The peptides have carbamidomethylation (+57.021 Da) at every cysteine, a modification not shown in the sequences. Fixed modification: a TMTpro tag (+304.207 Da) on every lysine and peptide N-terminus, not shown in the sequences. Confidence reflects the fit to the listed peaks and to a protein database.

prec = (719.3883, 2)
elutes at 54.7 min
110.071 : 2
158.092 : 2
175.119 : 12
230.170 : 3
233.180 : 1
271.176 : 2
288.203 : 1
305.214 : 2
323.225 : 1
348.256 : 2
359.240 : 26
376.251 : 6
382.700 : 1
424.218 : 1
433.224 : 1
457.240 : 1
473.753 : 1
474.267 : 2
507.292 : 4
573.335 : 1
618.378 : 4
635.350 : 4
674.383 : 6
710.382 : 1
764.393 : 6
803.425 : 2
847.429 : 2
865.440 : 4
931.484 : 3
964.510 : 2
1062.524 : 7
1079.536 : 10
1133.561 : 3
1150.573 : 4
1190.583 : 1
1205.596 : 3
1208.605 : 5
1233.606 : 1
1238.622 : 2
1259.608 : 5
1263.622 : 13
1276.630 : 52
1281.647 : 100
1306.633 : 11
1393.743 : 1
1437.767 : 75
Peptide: AMQETVDALR
Conf.: 99%
Competing matches: nothing close
PTMs: only the fixed ones
Monoisotopic mass: 1436.7618 Da
Error: +0.2 ppm
Intensity explained: 47%
Backbone bonds with an ion: 9 of 9
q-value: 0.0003
Neutral mass: 1436.762 Da
What each peak is:
  158.09 y1-NH3
  175.12 y1
  271.18 y2-NH3
  288.20 y2
  305.21 whole tag
  348.26 a1
  359.24 y3
  376.25 b1
  457.24 y4-NH3
  474.27 y4
  507.29 b2
  573.34 y5
  635.35 b3
  674.38 y6
  710.38 p-H2O²⁺
  764.39 b4
  803.43 y7
  847.43 b5-H2O
  865.44 b5
  931.48 y8
  964.51 b6
  1062.52 y9
  1079.54 b7
  1150.57 b8
  1437.77 p

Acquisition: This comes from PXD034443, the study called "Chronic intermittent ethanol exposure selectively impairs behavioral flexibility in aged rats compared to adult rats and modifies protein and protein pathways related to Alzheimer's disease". The biological material was derived from Rattus norvegicus. Recorded for this sample: material: hippocampus; time: young adult (8 weeks old at start); tmt mix: ethanol gavage and water gavage rats; fraction: 18. Enzyme used for proteolysis: trypsin. Acquisition was done on Q Exactive HF.